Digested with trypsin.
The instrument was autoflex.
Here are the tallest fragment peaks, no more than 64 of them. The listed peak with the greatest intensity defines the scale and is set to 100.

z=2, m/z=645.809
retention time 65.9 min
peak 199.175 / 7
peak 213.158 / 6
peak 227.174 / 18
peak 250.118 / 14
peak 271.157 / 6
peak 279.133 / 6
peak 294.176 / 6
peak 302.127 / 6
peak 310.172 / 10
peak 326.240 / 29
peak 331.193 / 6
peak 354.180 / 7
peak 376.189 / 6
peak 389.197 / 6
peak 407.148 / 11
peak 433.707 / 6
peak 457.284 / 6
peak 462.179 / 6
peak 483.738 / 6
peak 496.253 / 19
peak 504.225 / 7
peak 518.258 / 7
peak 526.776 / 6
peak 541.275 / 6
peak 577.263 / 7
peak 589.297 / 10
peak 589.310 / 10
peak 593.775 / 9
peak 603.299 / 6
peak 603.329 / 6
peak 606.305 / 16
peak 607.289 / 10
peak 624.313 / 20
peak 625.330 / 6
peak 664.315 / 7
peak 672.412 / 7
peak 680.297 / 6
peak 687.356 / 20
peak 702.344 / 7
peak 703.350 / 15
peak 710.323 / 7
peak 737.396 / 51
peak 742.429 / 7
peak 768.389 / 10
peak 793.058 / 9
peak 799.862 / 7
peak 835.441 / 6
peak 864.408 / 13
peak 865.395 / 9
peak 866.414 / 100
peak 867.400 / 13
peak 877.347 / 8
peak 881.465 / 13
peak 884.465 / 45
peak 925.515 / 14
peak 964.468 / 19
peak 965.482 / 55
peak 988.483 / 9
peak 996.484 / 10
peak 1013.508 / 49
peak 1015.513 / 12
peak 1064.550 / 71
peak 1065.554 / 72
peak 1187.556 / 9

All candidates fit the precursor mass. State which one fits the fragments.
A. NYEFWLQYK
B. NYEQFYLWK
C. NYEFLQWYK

C. Compare the matched b and y ions: 4 for A, 2 for B and 6 for C.

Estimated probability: 99%
Peaks accounted for:
a2: 250.118
y2: 310.172
y3: 496.253
internal-EFLQ: 518.258
y4-H2O: 606.305
y4-NH3: 607.289
y4: 624.313
y5: 737.396
y6: 884.465
y7-NH3: 996.484
y7: 1013.508